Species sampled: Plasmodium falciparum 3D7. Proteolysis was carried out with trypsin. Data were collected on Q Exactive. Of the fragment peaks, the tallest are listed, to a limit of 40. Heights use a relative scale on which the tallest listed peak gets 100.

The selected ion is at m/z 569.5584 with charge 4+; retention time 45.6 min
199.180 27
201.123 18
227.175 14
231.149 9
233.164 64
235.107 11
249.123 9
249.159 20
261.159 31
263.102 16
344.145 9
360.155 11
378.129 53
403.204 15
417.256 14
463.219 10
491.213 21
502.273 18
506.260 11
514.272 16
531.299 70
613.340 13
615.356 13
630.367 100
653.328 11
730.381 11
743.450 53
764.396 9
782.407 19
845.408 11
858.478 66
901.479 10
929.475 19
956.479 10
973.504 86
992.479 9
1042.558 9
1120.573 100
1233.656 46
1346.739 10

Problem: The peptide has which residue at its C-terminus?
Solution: That is lysine (K).

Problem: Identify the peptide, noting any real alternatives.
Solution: IYKETFFLLFDDIVNNRK
Chance of being right: 0.99
Other candidates: n/a

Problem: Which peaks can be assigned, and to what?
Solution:
199.180	internal LL-CO
227.175	internal LL
233.164	internal FL-CO
235.107	internal FD-CO
249.123	internal TF
249.159	a(2)
261.159	internal FL
263.102	internal FD
344.145	internal DDI
378.129	internal FDD
417.256	y(3)
491.213	internal LFDD
506.260	internal KETF
514.272	y(4)-NH3
531.299	y(4)
613.340	y(5)-NH3
630.367	y(5)
743.450	y(6)
764.396	b(6)-H2O
782.407	b(6)
858.478	y(7)
901.479	a(7)
929.475	b(7)
956.479	y(8)-NH3
973.504	y(8)
1042.558	b(8)
1120.573	y(9)
1233.656	y(10)
1346.739	y(11)

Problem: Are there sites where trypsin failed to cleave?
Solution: 2 altogether: after K3 and R17.